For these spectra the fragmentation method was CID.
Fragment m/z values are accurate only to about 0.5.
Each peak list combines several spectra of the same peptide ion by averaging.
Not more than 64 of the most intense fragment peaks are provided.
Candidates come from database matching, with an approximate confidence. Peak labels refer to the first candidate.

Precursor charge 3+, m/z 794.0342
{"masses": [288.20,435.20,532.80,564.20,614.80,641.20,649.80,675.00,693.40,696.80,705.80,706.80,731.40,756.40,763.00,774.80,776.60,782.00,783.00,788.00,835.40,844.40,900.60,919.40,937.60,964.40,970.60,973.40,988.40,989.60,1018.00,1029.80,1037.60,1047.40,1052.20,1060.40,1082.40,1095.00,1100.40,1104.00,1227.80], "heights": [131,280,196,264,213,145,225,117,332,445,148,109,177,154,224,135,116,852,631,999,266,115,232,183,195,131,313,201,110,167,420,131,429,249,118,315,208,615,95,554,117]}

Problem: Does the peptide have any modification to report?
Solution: Yes, it bears acetylation on the N-terminus.

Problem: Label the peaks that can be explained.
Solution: 288.20: y2 +LR | 435.20: y3 +F | 564.20: y4 +E | 693.40: y5 +E | 970.60: y7 +NY | 649.80: y10++ +AQE | 731.40: y11++ +Y | 988.40: y15++ | 1060.40: y17++ +SG | 919.40: b8 | 705.80: b12++ | 763.00: b13++ +N | 844.40: b14++ +Y | 973.40: b16++ +EE | 1047.40: b17++ +F | 532.80: b9-H2O++ | 696.80: b12-H2O++ | 835.40: b14-H2O++ | 964.40: b16-H2O++ | 1082.40: b9 or y8-NH3 | 788.00: prec-H2O+++

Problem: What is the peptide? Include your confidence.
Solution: [+42.0106]-AFSGTWQVYAQENYEEFLR
Match confidence: confident, 99%